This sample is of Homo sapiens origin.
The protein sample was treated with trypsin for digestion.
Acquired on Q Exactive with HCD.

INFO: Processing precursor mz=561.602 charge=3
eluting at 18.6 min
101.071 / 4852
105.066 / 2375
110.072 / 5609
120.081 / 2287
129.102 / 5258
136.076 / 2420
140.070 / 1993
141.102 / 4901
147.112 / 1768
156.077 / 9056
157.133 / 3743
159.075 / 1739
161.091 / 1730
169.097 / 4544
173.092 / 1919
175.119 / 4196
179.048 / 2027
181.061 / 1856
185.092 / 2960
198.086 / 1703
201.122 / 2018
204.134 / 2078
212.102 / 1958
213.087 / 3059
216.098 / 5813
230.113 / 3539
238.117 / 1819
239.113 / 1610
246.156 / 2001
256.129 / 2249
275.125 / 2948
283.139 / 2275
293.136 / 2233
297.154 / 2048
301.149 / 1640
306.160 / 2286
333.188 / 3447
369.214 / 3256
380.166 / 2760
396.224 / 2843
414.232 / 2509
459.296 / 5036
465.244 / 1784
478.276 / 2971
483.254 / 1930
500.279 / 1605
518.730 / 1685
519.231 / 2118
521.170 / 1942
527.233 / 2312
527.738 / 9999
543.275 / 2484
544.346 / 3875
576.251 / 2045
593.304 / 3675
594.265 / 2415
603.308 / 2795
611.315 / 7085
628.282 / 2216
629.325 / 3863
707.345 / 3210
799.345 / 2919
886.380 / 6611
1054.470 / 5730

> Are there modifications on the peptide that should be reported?
Negative.

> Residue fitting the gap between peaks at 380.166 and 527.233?
A gap of 147.067 fits phenylalanine (F), residue mass 147.068.

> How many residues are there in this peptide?
Residues: 16.

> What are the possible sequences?
QTAISQPASGNTFSHH
Confidence: almost certain, 99%

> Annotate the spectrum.
101.071 = a1; 110.072 = immonium H; 120.081 = immonium F; 141.102 = int PA-CO; 156.077 = y1; 159.075 = int AS; 169.097 = int PA; 173.092 = int TA; 198.086 = int SQ-H2O; 201.122 = int IS; 212.102 = b2-H2O; 213.087 = b2-NH3; 216.098 = int SQ; 230.113 = b2; 238.117 = int PAS-H2O; 256.129 = int PAS; 275.125 = y2-H2O; 283.139 = b3-H2O; 293.136 = y2; 297.154 = int QPA; 301.149 = b3; 380.166 = y3; 396.224 = b4-H2O; 414.232 = b4; 483.254 = b5-H2O; 518.730 = y10-H2O++; 519.231 = y10-NH3++; 527.233 = y4; 527.738 = y10++; 611.315 = b6-H2O; 628.282 = y5; 629.325 = b6; 799.345 = y7; 886.380 = y8; 1054.470 = y10

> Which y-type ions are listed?
y1, y2, y3, y4, y5, y7, y8 and y10.

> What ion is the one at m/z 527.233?
m/z 527.233 = y4; the last 4 residues (FSHH), charge 1+.

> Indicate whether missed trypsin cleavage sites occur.
Zero.

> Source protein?
Ubiquitin-associated protein 2-like (UBAP2L, Q14157), residues 321 to 336.